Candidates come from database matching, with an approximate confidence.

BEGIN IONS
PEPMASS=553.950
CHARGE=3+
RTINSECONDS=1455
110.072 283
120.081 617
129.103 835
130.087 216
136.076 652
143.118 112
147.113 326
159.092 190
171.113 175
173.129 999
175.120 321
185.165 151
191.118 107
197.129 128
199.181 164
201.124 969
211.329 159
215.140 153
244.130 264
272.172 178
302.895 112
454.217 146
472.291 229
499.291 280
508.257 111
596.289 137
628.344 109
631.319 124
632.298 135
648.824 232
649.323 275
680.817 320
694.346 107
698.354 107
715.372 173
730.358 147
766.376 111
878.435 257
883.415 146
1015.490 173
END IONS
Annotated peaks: y1 (175.120), y2 (272.172), y4 (472.291), y6 (715.372), y7 (878.435), y8 (1015.490), y8^2+ (508.257), y10^2+ (632.298), y11^2+ (680.817), y11^3+ (454.217), y12^2+ (730.358), b2 (201.124), y6-NH3 (698.354), y11-CH4SO^2+ (648.824), a2 (173.129), internal VP (197.129), Imm-H (110.072), Imm-Y (136.076), y11-CH4SO^2+ M+1 (649.323)
Suggested sequence: SIVPTM(ox)HYQDSLPR (0.90)
Mods: oxidation on M6
Backbone bonds with an ion: 9 of 13
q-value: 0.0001
Taxon: Homo sapiens
Neutral mass: 1658.828 Da

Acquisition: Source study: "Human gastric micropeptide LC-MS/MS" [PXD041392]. Source organism: Homo sapiens. Cleaved with trypsin. Fragment spectra were generated by HCD and measured on Orbitrap Fusion Lumos.